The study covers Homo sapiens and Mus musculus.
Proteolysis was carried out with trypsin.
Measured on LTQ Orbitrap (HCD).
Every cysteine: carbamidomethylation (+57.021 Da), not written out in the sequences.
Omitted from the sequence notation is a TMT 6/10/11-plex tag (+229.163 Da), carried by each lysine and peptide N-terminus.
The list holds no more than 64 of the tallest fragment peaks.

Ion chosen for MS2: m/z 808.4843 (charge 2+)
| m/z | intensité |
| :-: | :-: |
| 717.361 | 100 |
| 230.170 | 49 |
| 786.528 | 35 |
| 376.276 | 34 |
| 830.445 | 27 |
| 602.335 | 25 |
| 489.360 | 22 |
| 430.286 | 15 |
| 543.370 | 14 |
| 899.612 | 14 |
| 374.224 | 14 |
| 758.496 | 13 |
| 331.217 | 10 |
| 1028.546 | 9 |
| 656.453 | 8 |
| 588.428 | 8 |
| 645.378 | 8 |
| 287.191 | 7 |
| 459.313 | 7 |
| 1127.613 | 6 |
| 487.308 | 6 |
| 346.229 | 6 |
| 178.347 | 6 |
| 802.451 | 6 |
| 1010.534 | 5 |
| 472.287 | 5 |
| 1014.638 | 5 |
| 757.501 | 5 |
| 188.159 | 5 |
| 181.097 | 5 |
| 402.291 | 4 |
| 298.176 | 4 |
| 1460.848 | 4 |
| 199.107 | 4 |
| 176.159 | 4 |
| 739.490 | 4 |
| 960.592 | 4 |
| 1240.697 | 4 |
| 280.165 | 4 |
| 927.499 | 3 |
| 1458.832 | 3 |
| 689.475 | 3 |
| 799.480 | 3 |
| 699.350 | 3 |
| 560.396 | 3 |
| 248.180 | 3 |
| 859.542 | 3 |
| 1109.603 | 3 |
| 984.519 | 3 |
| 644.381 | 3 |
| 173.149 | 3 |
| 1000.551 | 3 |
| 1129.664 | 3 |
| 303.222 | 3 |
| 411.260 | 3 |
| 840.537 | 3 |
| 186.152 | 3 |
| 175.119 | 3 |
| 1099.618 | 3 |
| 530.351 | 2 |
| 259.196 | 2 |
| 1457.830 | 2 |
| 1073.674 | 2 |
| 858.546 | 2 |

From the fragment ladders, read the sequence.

The precursor ion at m/z 808.4843 carries charge 2+, so its neutral mass is 1614.954 Da.

y ladder, starting at 19.018 for water plus a proton, read from the C-terminus:
y1 376.276: +357.258 = K(+229.16)
y2 489.360: +113.084 = L/I
y3 588.428: +99.068 = V
y4 689.475: +101.047 = T
y5 786.528: +97.053 = P
y6 899.612: +113.084 = L/I
y7 1014.638: +115.026 = D
y8 1129.664: +115.026 = D
The whole peptide (MH+) lies 486.30 above the last y ion, matching a gap, perhaps A + W, or R + T, after taking off the terminal +229.16

The b ladder begins at 1.007 (a proton) and is read from the N-terminus:
b1 287.191: +286.184 = G with the terminal +229.16
b2 374.224: +87.033 = S
b3 487.308: +113.084 = L/I
b4 602.335: +115.027 = D
b5 717.361: +115.026 = D
b6 830.445: +113.084 = L/I
b7 927.499: +97.054 = P
b8 1028.546: +101.047 = T
b9 1127.613: +99.067 = V
b10 1240.697: +113.084 = L/I
Interval from the last b ion to the full peptide (MH+ less H2O): 357.25 = K(+229.16)

The peptide that matches is GSIDDLPTVLK, with a calculated mass of 1614.960 Da. Telling L from I takes more than these masses.

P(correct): 0.99
Peaks accounted for:
717.361,b5+
230.170,intact tag
786.528,y5+
376.276,y1+
830.445,b6+
602.335,b4+
489.360,y2+
899.612,y6+
374.224,b2+
1028.546,b8+
588.428,y3+
287.191,b1+
459.313,a3+
1127.613,b9+
487.308,b3+
346.229,a2+
802.451,a6+
1010.534,b8-H2O+
1014.638,y7+
181.097,int. PT-H2O
298.176,int. PTV
199.107,int. PT
1240.697,b10+
280.165,int. PTV-H2O
927.499,b7+
689.475,y4+
799.480,p-H2O++
699.350,b5-H2O+
1109.603,b9-H2O+
1000.551,a8+
1129.664,y8+
411.260,int. LPTV
1099.618,a9+
259.196,a1+